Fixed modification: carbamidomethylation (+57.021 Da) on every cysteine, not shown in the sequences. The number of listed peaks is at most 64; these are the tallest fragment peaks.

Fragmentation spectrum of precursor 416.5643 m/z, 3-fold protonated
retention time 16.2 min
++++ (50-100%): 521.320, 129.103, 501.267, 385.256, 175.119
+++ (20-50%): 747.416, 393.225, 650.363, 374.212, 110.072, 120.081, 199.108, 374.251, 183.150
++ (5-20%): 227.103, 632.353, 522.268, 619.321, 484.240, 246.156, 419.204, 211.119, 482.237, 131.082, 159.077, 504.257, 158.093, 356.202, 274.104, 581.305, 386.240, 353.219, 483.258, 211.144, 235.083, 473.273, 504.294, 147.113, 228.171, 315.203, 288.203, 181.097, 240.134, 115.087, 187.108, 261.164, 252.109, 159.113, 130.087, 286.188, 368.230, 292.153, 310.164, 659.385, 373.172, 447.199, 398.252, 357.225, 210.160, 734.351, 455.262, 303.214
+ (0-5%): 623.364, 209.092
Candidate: KVSADPEFARK
Confidence in the match: high, 99%
Mods: none
Formula: C55H90N16O17
Monoisotopic mass: 1246.6670 Da
Precursor mass error: +3.3 ppm
Explained intensity: 62%
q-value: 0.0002
Source protein: Carbonyl reductase [NADPH] 2 (Cbr2, P08074)
Position in protein: 189-199
Organism: Mus musculus
Observed mass: 1246.671 Da
Order not fixed by the main ion series: K1-V2
Fragment matches:
| m/z | ion |
|---|---|
| 120.081 | imm. F |
| 129.103 | y_1-H2O |
| 130.087 | y_1-NH3 |
| 131.082 | int. SA-CO |
| 147.113 | y_1 |
| 159.077 | int. SA |
| 159.113 | int. VS-CO |
| 187.108 | int. VS |
| 199.108 | int. PE-CO |
| 209.092 | int. PE-H2O |
| 210.160 | b_2-H2O |
| 211.144 | b_2-NH3 |
| 227.103 | int. PE |
| 228.171 | b_2 |
| 261.164 | y_4²⁺ |
| 274.104 | int. SAD |
| 286.188 | y_2-NH3 |
| 303.214 | y_2 |
| 315.203 | b_3 |
| 357.225 | y_3-NH3 |
| 368.230 | b_4-H2O |
| 373.172 | int. VSAD |
| 374.212 | y_6²⁺ |
| 374.251 | y_3 |
| 386.240 | b_4 |
| 473.273 | a_5 |
| 483.258 | b_5-H2O |
| 484.240 | b_5-NH3 |
| 501.267 | b_5 |
| 504.257 | int. EFAR |
| 504.294 | y_4-NH3 |
| 521.320 | y_4 |
| 632.353 | y_5-H2O |
| 650.363 | y_5 |
| 747.416 | y_6 |

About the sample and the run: Taxon: Mus musculus. Recorded for this sample: strain: C57BL/6J; material: isolated lung alveolar type 2 cells; genotype: wild type (WT/CreERT). Enzyme used for proteolysis: trypsin. How were the spectra acquired? On Q Exactive HF, using HCD.